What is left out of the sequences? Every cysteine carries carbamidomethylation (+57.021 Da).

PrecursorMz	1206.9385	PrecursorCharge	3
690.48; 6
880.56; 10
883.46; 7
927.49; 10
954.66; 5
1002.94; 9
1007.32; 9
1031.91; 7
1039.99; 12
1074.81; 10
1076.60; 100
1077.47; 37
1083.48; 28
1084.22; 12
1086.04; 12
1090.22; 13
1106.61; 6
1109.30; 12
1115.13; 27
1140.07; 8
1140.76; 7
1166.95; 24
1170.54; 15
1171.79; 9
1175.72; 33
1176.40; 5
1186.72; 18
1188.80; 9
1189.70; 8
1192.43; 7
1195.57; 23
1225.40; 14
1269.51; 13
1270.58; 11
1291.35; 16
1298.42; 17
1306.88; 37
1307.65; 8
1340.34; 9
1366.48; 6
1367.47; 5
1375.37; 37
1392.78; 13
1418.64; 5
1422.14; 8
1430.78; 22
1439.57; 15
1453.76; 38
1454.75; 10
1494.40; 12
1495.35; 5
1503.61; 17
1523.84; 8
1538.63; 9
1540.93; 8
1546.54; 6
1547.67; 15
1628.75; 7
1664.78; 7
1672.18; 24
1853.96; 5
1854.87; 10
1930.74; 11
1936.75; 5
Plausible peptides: {"YLSYSGAQHYVAISGNAATGNTTSKPVTNSQGAFR": 0.99}
Calculated mass: 3617.7499 Da
Error: +12.1 ppm
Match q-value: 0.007
Neutral mass: 3617.794 Da
Residues the ladder does not order: Y1-L2, Y4-S5, G6-A7, G15-N16, G20-T22, T23-K25, P26-V27, T28-R35
Interpreted peaks:
ion	m/z
y10	1076.60
b13	1453.76
y26 2+	1306.88
y10 M+1	1077.47
y27 2+	1375.37
y24 2+	1175.72
y22 2+	1083.48
y33 3+	1115.13
y33 2+	1672.18
y11-H2O	1186.72
y30 2+	1503.61
b10	1170.54
y28 2+	1439.57
y25 2+	1225.40
y13	1392.78
b11	1269.51
y32 3+	1086.04
y30-H2O 2+	1494.40
y21 2+	1039.99
b11 M+1	1270.58
b18 2+	927.49
y8	880.56
b13 M+1	1454.75
b14-NH3	1523.84
y23 2+	1140.07
b14	1540.93
y32 2+	1628.75
y16	1664.78
b18	1853.96
y19 2+	954.66

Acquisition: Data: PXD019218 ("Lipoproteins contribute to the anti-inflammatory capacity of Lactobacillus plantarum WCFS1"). Source organism: Lactiplantibacillus plantarum WCFS1. Experimental condition: strain: WCFS1; material: culture supernatant proteins; medium: chemically defined medium; extract: TCA precipitation, SDS-PAGE gel slices; genotype: wild type; fraction: gel slice 2. Enzyme used for proteolysis: trypsin. MS2 spectra: CID, acquired on LTQ Orbitrap. Low-resolution MS/MS; allow 0.5 m/z on fragment masses.